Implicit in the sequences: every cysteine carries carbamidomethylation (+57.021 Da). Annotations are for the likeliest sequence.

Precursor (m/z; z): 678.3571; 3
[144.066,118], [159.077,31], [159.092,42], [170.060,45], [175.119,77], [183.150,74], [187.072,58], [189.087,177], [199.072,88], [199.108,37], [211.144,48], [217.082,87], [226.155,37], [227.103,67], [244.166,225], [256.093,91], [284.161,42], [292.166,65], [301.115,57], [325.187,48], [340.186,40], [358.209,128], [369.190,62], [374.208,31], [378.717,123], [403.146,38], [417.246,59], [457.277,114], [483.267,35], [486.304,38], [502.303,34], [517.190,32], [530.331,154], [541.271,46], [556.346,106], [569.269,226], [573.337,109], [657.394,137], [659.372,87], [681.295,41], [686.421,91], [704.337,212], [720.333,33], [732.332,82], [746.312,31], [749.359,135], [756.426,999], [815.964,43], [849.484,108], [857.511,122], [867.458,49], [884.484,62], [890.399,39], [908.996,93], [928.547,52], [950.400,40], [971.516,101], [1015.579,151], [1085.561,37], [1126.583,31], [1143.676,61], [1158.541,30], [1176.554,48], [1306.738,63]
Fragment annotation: 244.166 is y2+ +PK, 358.209 is y3+ +N, 457.277 is y4+ +V, 556.346 is y5+ +V, 657.394 is y6+ +T, 857.511 is y8+ +VT, 928.547 is y9+ +A, 1015.579 is y10+ +S, 1143.676 is y11+ +K, 1306.738 is y12+ +Y, 815.964 is y15++ +NPI, 908.996 is y17++ +GE, 217.082 is b2+ +DT, 403.146 is b4+ +GE, 517.190 is b5+ +N, 1176.554 is b11+, 226.155 is y2-H2O+, 199.072 is b2-H2O+, 256.093 is b3-H2O+, 1158.541 is b11-H2O+, 189.087 is a2+, 301.115 is internal GEN, 325.187 is internal NPI, 374.208 is internal PIY, 502.303 is internal PIYK
Best candidate: DTGENPIYKSAVTTVVNPK (firm)
PTMs: none; Monoisotopic mass: 2032.0477 Da; Cleavages seen: 13 of 18; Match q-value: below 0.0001; From protein: Integrin beta-1 (Itgb1, P09055); Position in protein: 776-794; Observed mass: 2032.049 Da; Residues the ladder does not order: D1-T2, G3-E4, P6-I7, V12-T13, P18-K19

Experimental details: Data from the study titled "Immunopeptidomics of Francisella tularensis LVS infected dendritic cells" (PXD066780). Protease: none. Note that the instrument was Q Exactive.